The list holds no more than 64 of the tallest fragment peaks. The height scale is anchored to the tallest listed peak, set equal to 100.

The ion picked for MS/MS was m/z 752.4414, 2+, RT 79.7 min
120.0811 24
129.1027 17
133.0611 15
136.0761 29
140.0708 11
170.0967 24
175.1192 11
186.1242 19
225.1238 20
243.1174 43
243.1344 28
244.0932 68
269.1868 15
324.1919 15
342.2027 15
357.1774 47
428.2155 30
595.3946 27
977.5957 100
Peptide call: DQLAVPWVPPLLR 99%
Modified residues: none
Theoretical neutral mass: 1502.8609 Da
Precursor error: +4.9 ppm
Cleavages seen: 6 of 12
Source protein: Coiled-coil domain-containing protein 22 (CCDC22, A0A9L0RIZ7)
Position in protein: 208-220
Organism: Equus caballus
Peak assignments:
977.5957: y8
244.0932: b2
357.1774: b3
428.2155: b4
595.3946: y5
175.1192: y1

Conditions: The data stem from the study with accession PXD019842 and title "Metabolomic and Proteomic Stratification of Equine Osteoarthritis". Material from Equus caballus was analysed. enzyme=trypsin. Spectra were acquired on Q Exactive.